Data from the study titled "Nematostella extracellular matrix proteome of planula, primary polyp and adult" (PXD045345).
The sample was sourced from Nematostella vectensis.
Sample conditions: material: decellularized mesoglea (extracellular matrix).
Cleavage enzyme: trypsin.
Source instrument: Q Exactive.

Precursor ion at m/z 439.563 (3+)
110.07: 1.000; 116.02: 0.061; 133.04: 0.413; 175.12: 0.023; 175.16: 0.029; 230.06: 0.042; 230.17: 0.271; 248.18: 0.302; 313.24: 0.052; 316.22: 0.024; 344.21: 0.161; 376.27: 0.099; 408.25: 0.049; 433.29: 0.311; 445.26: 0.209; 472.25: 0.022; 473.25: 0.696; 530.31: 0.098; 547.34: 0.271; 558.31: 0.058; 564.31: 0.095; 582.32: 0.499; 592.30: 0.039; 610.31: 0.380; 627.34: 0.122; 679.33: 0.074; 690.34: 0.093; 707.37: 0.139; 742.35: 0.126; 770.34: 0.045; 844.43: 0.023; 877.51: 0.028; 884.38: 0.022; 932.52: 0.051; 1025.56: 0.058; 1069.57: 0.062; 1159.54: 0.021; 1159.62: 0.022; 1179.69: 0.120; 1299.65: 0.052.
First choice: (tmt)-NEHC(cam)NGK(tmt), 0.99
Chemical formula: C48[13C]8H91N15[15N]2O17S | Explained intensity: 79% | Bonds covered: 6 of 6 | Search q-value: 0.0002 | Protein: Ig-like domain-containing protein (NEMVEDRAFT_v1g215547, A7SPS5) | Observed mass: 1315.667 Da | Order not fixed by the main ion series: none
Assigned peaks:
110.07: 1.000 = H immonium; 116.02: 0.061 = ?; 133.04: 0.413 = C(cam) immonium; 175.12: 0.023 = ?; 175.16: 0.029 = ?; 230.06: 0.042 = ?; 230.17: 0.271 = cleaved tag; 248.18: 0.302 = ?; 313.24: 0.052 = ?; 316.22: 0.024 = a1; 344.21: 0.161 = b1; 376.27: 0.099 = y1; 408.25: 0.049 = ?; 433.29: 0.311 = y2; 445.26: 0.209 = a2; 472.25: 0.022 = ?; 473.25: 0.696 = b2; 530.31: 0.098 = y3-NH3; 547.34: 0.271 = y3; 558.31: 0.058 = ?; 564.31: 0.095 = ?; 582.32: 0.499 = a3; 592.30: 0.039 = b3-H2O; 610.31: 0.380 = b3; 627.34: 0.122 = ?; 679.33: 0.074 = ?; 690.34: 0.093 = y4-NH3; 707.37: 0.139 = y4; 742.35: 0.126 = a4; 770.34: 0.045 = b4; 844.43: 0.023 = y5; 877.51: 0.028 = ?; 884.38: 0.022 = b5; 932.52: 0.051 = ?; 1025.56: 0.058 = ?; 1069.57: 0.062 = ?; 1159.54: 0.021 = ?; 1159.62: 0.022 = ?; 1179.69: 0.120 = ?; 1299.65: 0.052 = ?.